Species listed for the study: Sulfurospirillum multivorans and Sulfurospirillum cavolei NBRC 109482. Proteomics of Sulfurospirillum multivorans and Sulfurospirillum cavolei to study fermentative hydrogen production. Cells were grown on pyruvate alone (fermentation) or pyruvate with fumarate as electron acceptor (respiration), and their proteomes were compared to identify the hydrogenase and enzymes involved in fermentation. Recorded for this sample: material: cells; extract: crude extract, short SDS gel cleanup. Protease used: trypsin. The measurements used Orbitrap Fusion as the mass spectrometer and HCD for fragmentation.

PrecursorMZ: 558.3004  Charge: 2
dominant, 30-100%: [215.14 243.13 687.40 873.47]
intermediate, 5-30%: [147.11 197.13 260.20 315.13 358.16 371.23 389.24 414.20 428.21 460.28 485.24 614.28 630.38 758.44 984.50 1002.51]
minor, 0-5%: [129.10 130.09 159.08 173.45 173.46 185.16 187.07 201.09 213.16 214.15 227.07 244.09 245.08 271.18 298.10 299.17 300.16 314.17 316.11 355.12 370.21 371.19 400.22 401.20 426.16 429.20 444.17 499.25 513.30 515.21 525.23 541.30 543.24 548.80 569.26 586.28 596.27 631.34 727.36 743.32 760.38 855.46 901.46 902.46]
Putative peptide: LEDAGAVAEIK
Confidence: confident, 99%
Mods: none
Theoretical neutral mass: 1114.5870 Da
Error: -0.7 ppm
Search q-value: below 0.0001
Organism: Sulfurospirillum multivorans
Neutral mass: 1114.586 Da
Residues the ladder does not order: A6-V7
Interpreted peaks:
147.11 y1
260.20 y2
389.24 y3
460.28 y4
630.38 y6
687.40 y7
758.44 y8
873.47 y9
1002.51 y10
243.13 b2
358.16 b3
429.20 b4
727.36 b8
129.10 y1-H2O
130.09 y1-NH3
371.23 y3-H2O
855.46 y9-H2O
984.50 y10-H2O
215.14 a2
401.20 a4
159.08 DA-CO internal
187.07 DA internal
201.09 AE internal
227.07 ED-H2O internal
244.09 DAG internal
245.08 ED internal
298.10 EDA-H2O internal
299.17 AGAV internal
300.16 VAE internal
314.17 AEI internal
315.13 DAGA internal
316.11 EDA internal
371.19 AVAE internal